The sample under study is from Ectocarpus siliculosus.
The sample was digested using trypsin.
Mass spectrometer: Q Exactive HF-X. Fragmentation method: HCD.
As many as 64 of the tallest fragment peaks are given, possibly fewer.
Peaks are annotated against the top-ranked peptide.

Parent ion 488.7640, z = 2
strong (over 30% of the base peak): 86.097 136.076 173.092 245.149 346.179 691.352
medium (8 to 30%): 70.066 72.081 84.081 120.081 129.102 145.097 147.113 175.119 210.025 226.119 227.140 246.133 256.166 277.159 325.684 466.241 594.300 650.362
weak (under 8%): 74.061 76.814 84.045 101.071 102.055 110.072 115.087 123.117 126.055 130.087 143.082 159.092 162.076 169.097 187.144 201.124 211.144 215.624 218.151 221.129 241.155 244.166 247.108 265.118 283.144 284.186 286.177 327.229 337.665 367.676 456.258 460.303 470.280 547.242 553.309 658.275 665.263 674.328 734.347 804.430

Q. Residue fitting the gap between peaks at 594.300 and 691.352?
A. The distance between the peaks is 97.052, which fits the residue mass of proline (P), 97.053.

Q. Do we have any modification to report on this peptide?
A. No modification to report.

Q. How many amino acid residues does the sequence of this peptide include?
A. 8 residues.

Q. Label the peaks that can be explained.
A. [(70.07, "imm(P)"), (74.06, "a1"), (84.05, "imm(Q-NH3)"), (86.10, "imm(L/I)"), (101.07, "imm(Q)"), (136.08, "imm(Y)"), (145.10, "a2"), (173.09, "b2"), (175.12, "y1"), (211.14, "int(IP)"), (226.12, "int(PQ)"), (286.18, "b3"), (337.67, "y5-NH3^2"), (346.18, "y5^2"), (466.24, "y3"), (594.30, "y4"), (674.33, "y5-NH3"), (691.35, "y5"), (804.43, "y6")]

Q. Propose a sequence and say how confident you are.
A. TAIPQYQR
Estimated probability: 99%

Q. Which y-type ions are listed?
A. y1, y3, y4, y5 and y6.